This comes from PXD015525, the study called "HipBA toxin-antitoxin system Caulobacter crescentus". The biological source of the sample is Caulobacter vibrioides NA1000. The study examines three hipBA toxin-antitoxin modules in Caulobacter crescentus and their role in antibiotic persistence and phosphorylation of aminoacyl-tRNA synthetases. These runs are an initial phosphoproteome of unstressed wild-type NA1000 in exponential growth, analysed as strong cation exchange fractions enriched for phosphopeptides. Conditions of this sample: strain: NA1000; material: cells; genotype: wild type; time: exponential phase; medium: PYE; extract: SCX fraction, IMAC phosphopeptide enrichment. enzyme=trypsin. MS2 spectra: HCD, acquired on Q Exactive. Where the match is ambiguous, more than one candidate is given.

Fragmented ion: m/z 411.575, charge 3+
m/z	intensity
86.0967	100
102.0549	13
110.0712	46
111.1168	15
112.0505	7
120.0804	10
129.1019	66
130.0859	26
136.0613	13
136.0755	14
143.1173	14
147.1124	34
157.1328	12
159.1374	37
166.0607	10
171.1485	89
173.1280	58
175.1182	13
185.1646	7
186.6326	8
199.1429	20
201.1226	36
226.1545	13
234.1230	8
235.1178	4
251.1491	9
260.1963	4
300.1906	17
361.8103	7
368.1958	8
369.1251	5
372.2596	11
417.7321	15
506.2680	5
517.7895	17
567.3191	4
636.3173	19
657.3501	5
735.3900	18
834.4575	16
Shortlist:
* VVSIVVSHQHK | 0.99
Elemental formula: C55H93N17O15 | Matched intensity: 71% | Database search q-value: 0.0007 | Source protein: Methionine adenosyltransferase (metK, A0A0H3C5U2) | Location: 197-207 | Protein's organism: Caulobacter vibrioides
Fragment matches: 147.1124 y1, 636.3173 y5, 735.3900 y6, 368.1958 y6++, 834.4575 y7, 417.7321 y7++, 517.7895 y9++, 567.3191 y10++, 199.1429 b2, 129.1019 y1-H2O, 130.0859 y1-NH3, 171.1485 a2, 173.1280 int. SI-CO, 201.1226 int. SI, 300.1906 int. VSI, 86.0967 L/I immonium, 110.0712 H immonium